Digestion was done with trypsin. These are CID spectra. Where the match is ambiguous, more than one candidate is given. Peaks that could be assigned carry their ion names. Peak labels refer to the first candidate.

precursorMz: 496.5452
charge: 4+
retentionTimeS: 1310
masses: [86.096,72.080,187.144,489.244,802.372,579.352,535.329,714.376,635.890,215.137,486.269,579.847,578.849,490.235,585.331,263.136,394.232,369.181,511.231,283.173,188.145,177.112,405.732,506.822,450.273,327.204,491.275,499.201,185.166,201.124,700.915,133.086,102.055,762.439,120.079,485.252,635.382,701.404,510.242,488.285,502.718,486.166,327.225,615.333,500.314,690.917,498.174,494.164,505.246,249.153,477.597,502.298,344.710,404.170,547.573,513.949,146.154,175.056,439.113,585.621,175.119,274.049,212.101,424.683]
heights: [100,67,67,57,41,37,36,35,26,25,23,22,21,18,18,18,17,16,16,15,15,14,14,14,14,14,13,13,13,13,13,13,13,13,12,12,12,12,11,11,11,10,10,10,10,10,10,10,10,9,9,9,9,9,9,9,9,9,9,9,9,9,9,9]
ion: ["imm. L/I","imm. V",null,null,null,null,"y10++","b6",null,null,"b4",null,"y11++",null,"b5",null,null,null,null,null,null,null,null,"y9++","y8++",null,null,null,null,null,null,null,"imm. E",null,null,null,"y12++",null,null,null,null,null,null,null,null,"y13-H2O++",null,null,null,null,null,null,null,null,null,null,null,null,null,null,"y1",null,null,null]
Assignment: IRSEVEISGIGPKLCLIR
How sure: high, 90%
Formula: C87H155N25O25S | Error: +8.6 ppm | Intensity explained: 32% | Bonds covered: 8 of 17 | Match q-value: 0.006 | Observed mass: 1982.152 Da | Order not fixed by the main ion series: I1-E4, G11-I17